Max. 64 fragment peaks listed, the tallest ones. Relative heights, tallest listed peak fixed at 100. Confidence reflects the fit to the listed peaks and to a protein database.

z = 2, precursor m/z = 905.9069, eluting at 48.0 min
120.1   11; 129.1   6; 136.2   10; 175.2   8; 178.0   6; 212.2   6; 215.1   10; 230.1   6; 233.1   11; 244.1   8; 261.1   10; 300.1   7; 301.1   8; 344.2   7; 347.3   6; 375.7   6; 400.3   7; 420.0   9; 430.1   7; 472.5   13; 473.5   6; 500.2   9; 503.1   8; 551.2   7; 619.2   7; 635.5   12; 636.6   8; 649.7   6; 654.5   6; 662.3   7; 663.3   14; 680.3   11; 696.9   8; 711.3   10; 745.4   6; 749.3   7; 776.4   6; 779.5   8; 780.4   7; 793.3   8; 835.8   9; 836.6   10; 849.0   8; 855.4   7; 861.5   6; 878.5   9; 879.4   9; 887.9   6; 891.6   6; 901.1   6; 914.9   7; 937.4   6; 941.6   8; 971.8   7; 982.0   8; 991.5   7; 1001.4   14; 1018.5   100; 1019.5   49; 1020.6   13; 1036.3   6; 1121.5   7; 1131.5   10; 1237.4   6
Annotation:
y1 175.2
y4 472.5
y5 635.5
y9 1018.5
y10 1131.5
b4 420.0
b6 680.3
b7 793.3
y9-NH3 1001.4
b5-NH3 500.2
b6-H2O 662.3
b6-NH3 663.3
b7-NH3 776.4
Imm-Y 136.2
y9 isotope 1019.5
Plausible peptides:
1) SCDNPYIPNGDYSPLR - fairly confident, 90%
Calculated monoisotopic mass: 1809.7992 Da
Precursor error: +0.0 ppm
Share of listed intensity explained: 44%
Cleavages seen: 6 of 15
Organism: Homo sapiens
Order taken from the database: S1-N4, P5-Y6, P8-D11, S13-L15

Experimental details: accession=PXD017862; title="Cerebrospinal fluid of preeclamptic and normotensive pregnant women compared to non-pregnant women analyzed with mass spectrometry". Sample origin: Homo sapiens. The study asks whether pregnancy-related proteins in cerebrospinal fluid are associated with preeclampsia. CSF collected at spinal anesthesia from preeclamptic women, normotensive pregnant women and non-pregnant women was compared by label-free proteomics. Experimental condition: material: cerebrospinal fluid. Proteins were subjected to digestion with trypsin. Instrument = Orbitrap Fusion Lumos; fragmentation = HCD. Fragment m/z values are accurate only to about 0.5.